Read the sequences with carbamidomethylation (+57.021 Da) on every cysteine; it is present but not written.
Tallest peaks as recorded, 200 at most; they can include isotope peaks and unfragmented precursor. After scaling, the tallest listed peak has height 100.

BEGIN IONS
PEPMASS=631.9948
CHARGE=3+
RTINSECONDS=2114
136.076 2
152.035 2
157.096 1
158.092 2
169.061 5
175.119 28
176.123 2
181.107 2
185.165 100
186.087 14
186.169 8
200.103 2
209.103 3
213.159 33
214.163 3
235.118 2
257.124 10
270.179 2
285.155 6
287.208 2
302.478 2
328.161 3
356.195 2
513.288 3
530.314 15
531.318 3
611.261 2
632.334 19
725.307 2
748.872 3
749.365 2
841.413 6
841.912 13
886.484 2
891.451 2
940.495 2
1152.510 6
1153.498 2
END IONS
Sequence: IVGQAAMEHAAGLDAQRR [strong, 90%]
Modifications: none; Elemental formula: C78H132N28O25S; Theoretical neutral mass: 1892.9639 Da; Matched intensity: 80%; Observed mass: 1892.963 Da
Explained peaks:
mz,ion
185.165,a2+
213.159,b2+
175.119,y1+
530.314,y4+
186.087,internal-GQ
257.124,internal-GQA
186.169,a2+ isotope
285.155,internal-VGQ
841.413,y16++
209.103,internal-HA
214.163,b2+ isotope
513.288,y4-NH3+
328.161,internal-GQAA
748.872,y14++
531.318,y4+ isotope
940.495,y9-NH3+
886.484,y8+
158.092,y1-NH3+
270.179,b3+
356.195,internal-VGQA
200.103,internal-QA
181.107,internal-HA-CO
176.123,y1+ isotope
157.096,internal-VG

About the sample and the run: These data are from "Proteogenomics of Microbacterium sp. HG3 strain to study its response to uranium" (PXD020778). The biological material was derived from Microbacterium sp. Sample details: strain: HG3. Peptides were generated by digestion with trypsin. MS/MS acquired on Q Exactive HF.